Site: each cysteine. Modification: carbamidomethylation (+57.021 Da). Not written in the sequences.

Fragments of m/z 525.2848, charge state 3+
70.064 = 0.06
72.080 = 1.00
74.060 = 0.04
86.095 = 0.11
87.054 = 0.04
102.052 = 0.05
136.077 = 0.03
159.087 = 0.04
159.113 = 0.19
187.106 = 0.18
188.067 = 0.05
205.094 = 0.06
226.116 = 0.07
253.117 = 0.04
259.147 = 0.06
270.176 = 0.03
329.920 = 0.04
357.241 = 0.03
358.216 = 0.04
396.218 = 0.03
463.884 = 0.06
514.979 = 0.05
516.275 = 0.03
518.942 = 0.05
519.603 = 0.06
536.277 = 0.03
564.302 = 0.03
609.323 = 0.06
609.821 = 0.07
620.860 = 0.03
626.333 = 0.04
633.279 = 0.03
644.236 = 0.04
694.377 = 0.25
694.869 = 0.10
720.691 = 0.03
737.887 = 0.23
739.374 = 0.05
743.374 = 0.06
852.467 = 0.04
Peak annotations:
72.080 → imm V
694.377 → y13++
737.887 → y14++
159.113 → a2
187.106 → b2
86.095 → imm L/I
609.821 → y11++ 13C
226.116 → b3-H2O
609.323 → y11++
519.603 → p-NH3+++
70.064 → imm P
739.374 → y7
852.467 → y8
74.060 → y1++
Top hit: VSGLFFAIGHEPATK
Match confidence: very likely, 90%
Theoretical neutral mass: 1572.8300 Da
Matched intensity: 68%
Bond coverage: 6 of 14
Precursor neutral mass: 1572.833 Da

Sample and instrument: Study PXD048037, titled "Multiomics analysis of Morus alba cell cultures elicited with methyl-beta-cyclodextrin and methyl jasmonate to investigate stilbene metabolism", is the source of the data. Source organism: Morus alba. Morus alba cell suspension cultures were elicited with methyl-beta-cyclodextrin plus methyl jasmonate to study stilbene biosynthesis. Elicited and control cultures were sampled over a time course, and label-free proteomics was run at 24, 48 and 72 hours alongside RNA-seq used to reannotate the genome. Experimental condition: material: suspension culture cells; extract: total protein, phenol extraction, tryptic digest. The proteins were cleaved with trypsin. Spectra were recorded on 6550 iFunnel Q-TOF LC/MS using CID fragmentation.